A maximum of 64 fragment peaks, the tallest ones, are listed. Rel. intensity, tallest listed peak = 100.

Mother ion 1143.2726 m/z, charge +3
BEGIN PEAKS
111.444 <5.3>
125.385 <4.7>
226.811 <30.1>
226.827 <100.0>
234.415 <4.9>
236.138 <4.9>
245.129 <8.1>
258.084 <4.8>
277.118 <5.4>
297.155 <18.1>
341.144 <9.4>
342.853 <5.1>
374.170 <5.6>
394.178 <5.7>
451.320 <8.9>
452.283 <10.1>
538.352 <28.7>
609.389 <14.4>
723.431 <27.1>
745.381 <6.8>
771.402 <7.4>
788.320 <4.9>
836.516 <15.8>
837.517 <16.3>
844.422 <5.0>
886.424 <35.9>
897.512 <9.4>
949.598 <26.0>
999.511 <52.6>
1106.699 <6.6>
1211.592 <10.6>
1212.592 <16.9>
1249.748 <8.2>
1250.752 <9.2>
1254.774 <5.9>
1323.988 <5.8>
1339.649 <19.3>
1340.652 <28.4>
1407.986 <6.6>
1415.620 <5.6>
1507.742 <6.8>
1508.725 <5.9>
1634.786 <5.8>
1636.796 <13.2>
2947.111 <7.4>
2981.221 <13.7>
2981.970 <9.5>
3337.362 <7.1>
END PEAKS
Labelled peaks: 245.129 (int(PF)) | 277.118 (int(FE)) | 297.155 (int(QPA)) | 341.144 (int(PDQ)) | 374.170 (int(PFE)) | 451.320 (y(1)) | 452.283 (b(1)) | 538.352 (y(2)) | 609.389 (y(3)) | 723.431 (y(4)) | 771.402 (b(4)) | 836.516 (y(5)) | 837.517 (y(5) isotope) | 886.424 (b(5)) | 949.598 (y(6)) | 999.511 (b(6)) | 1211.592 (b(8)) | 1249.748 (y(10)) | 1250.752 (y(10) isotope) | 1339.649 (b(9)) | 1340.652 (b(9) isotope) | 1507.742 (b(11))
Candidates:
* [+304.2071]-FFGDDLPDQPAQPFEGLGSGVIINASK[+304.2071]: 99%
Modifications: a TMTpro tag on the N-terminus and a TMTpro tag on K27 | Elemental formula: C144[13C]14H241N33[15N]4O47 | Monoisotopic mass: 3426.7957 Da | Precursor error: +0.1 ppm | Share of listed intensity explained: 55% | Cleavages seen: 14 of 26 | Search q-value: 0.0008 | Neutral mass: 3426.796 Da | Residues the ladder does not order: F2-D4, P7-D8, P10-A11, Q12-L17, G18-V21

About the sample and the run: Protease for the digest: trypsin. Instrument | Orbitrap Fusion Lumos.